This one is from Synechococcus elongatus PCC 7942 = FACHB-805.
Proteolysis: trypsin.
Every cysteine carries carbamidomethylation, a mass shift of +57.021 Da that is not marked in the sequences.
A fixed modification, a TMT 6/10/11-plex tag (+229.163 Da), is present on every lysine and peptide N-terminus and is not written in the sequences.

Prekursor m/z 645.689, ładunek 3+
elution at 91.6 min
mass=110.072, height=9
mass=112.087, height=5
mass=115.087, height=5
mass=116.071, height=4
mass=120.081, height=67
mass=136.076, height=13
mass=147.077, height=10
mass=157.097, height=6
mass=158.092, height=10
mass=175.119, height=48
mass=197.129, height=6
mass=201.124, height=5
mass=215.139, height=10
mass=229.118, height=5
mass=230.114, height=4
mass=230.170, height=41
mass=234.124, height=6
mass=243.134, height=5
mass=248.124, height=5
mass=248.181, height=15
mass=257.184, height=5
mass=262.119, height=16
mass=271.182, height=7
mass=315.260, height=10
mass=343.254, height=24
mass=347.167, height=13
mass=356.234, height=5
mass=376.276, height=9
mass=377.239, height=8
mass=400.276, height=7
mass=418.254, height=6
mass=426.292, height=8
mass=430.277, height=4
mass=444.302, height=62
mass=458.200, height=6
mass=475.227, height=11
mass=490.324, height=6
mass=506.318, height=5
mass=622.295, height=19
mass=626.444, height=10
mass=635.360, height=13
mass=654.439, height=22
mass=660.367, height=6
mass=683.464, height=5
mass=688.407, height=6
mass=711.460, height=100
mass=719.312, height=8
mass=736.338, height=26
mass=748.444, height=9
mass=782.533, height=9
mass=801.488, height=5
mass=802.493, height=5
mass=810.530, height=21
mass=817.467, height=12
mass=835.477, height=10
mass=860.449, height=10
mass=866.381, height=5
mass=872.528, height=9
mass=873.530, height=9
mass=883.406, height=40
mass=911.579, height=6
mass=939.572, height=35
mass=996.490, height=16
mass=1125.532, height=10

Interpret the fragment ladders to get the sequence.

The neutral mass calculated from the precursor m/z 645.689 and charge 3+ is 1934.045 Da.

Reading the y ions from the C-terminus, with water plus a proton (19.018) as the start:
y1 175.119: +156.101 = R
y3 347.167: +172.048 = a gap that fits D + G (order open)
y4 475.227: +128.060 = Q
y5 622.295: +147.068 = F
y6 736.338: +114.043 = N
y7 883.406: +147.068 = F
y8 996.490: +113.084 = L/I
y9 1125.532: +129.042 = E
MH+ exceeds the last y ion by 809.52, corresponding to an unresolved gap

b fragments, read from the N-terminus, starting with one proton (1.007):
b1 343.254: +342.247 = L/I with the terminal +229.16
b2 444.302: +101.048 = T
b4 654.439: +210.137 = a gap that fits L/I + P (order open)
b5 711.460: +57.021 = G
b6 810.530: +99.070 = V
b7 939.572: +129.042 = E

These steps get as far as LT[gap 210.137]GVELFNFQ[gap 172.048]R, leaving the gaps open. Read L as L or I.

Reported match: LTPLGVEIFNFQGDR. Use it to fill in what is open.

The gap of 210.137 is PL, calculated 210.137.
The gap of 172.048 is GD, calculated 172.048.
Whole peptide: calculated 1934.046 Da, measured 1934.045.

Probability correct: 99%
Fragment matches: 175.119 y1 | 347.167 y3 | 475.227 y4 | 622.295 y5 | 736.338 y6 | 883.406 y7 | 996.490 y8 | 1125.532 y9 | 343.254 b1 | 444.302 b2 | 654.439 b4 | 711.460 b5 | 810.530 b6 | 939.572 b7 | 158.092 y1-NH3 | 458.200 y4-NH3 | 719.312 y6-NH3 | 866.381 y7-NH3 | 426.292 b2-H2O | 315.260 a1 | 626.444 a4 | 683.464 a5 | 782.533 a6 | 911.579 a7 | 157.097 int(GV) | 201.124 int(VE-CO) | 215.139 int(EI-CO) | 229.118 int(VE) | 234.124 int(FN-CO) | 243.134 int(EI) | 262.119 int(FN) | 112.087 Imm-R-NH3 | 120.081 Imm-F | 230.170 cleaved tag